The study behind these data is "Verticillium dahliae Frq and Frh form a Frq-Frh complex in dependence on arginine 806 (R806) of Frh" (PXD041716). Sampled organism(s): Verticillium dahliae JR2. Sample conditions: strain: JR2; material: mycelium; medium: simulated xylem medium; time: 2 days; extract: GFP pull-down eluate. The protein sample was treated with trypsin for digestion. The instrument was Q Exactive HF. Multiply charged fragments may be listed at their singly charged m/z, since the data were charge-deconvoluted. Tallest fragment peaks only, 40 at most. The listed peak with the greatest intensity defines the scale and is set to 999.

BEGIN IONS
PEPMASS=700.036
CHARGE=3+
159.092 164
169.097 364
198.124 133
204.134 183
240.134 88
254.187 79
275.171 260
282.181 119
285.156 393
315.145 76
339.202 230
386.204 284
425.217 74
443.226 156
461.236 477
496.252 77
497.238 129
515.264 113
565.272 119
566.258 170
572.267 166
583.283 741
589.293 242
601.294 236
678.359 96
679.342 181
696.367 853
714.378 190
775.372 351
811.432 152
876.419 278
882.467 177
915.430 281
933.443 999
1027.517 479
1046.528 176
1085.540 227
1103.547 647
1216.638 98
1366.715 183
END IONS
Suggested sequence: [+57.0215]-LNTGASIPAIGLGTWQGEAGK
ID confidence: moderate, 70%
Other contenders: something unlisted [very weak, 30%]
Measured neutral mass: 2097.086 Da
Labelled peaks: 204.134 = y2 | 275.171 = y3 | 461.236 = y5 | 589.293 = y6 | 775.372 = y7 | 876.419 = y8 | 933.443 = y9 | 1046.528 = y10 | 1103.547 = y11 | 1216.638 = y12 | 285.156 = b2 | 386.204 = b3 | 443.226 = b4 | 601.294 = b6 | 714.378 = b7 | 811.432 = b8 | 882.467 = b9 | 572.267 = y6-NH3 | 915.430 = y9-H2O | 1085.540 = y11-H2O | 1366.715 = y14-H2O | 425.217 = b4-H2O | 496.252 = b5-H2O | 497.238 = b5-NH3 | 583.283 = b6-H2O | 696.367 = b7-H2O | 169.097 = PA internal | 282.181 = IPA internal | 315.145 = WQ internal | 339.202 = PAIG internal | 159.092 = Imm-W